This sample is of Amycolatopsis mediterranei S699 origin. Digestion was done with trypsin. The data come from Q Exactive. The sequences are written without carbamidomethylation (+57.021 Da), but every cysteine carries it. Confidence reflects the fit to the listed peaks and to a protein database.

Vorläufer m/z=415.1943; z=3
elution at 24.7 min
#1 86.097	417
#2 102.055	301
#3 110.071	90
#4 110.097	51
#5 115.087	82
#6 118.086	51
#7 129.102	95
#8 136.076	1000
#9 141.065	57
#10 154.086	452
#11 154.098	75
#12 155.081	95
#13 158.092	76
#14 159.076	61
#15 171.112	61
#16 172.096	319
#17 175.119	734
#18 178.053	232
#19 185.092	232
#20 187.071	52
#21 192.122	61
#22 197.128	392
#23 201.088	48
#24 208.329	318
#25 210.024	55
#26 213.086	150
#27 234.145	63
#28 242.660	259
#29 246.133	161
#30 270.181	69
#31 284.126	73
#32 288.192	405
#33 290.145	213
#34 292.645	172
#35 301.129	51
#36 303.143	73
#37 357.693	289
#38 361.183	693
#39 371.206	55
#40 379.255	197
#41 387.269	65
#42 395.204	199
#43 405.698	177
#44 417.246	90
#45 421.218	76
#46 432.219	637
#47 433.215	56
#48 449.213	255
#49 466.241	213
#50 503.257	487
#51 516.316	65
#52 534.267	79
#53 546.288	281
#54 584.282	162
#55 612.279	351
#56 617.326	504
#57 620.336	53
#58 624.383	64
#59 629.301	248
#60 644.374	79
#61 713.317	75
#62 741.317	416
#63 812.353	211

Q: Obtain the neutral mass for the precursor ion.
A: Multiplying (m/z − 1.00728) by 3 gives a neutral mass of 1242.561 Da.

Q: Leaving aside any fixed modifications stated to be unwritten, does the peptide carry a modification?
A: No.

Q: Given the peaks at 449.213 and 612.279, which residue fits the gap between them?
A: Delta = 163.066; match: tyrosine (Y) (residue mass 163.063).

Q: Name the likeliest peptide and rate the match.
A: YREYEAAADR
Match confidence: 99%

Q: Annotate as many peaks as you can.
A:
| m/z | ion |
|---|---|
| 136.076 | Imm-Y |
| 175.119 | y1 |
| 361.183 | y3 |
| 432.219 | y4 |
| 503.257 | y5 |
| 741.317 | b5 |
| 612.279 | b4 |
| 102.055 | Imm-E |
| 449.213 | b3 |
| 290.145 | y2 |
| 812.353 | b6 |
| 584.282 | a4 |
| 158.092 | y1-NH3 |
| 421.218 | a3 |
| 303.143 | b2-NH3 |
Probable co-eluting peptide: DPAEIER, charge 2, m/z 415.21; its peaks: b2 213.086, b3 284.126, y3 417.246, y4 546.288, y5 617.326